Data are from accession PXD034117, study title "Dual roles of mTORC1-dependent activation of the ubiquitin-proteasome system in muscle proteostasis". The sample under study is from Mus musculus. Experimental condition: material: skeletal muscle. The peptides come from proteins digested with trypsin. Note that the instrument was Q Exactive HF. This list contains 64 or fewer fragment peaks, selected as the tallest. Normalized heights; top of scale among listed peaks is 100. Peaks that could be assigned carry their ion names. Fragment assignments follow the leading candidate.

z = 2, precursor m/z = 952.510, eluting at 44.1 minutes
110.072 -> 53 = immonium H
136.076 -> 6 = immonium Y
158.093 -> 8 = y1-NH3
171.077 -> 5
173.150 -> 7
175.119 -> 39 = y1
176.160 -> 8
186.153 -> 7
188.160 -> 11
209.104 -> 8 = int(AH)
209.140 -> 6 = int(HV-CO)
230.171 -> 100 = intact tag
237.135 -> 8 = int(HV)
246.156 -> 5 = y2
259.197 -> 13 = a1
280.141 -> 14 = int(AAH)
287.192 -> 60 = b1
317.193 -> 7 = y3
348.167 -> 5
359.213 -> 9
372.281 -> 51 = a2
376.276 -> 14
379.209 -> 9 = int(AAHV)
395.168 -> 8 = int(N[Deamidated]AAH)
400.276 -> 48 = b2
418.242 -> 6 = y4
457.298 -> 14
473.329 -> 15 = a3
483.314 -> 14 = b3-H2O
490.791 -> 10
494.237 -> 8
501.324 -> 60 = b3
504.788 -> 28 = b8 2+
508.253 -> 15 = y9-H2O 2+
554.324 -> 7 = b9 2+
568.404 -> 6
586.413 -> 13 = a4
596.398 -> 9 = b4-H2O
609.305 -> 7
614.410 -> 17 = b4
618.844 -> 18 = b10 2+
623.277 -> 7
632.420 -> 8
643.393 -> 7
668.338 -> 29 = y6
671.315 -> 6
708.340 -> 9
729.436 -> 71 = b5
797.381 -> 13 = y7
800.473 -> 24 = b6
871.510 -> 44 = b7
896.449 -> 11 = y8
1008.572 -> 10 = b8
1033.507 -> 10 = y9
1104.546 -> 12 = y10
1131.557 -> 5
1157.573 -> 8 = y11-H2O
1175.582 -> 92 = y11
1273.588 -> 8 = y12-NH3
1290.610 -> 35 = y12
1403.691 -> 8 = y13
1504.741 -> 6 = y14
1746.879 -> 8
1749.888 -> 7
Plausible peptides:
- [TMT6plex]-GITIN[Deamidated]AAHVEYSTAAR - 99%
Molecular formula: C80[13C]4H135N22[15N]O27 | Calculated monoisotopic mass: 1903.0002 Da | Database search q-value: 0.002 | Protein match: Elongation factor Tu, mitochondrial (Tufm, Q8BFR5) | Taxon: Mus musculus | Neutral mass: 1903.005 Da | Residues the ladder does not order: Y11-S12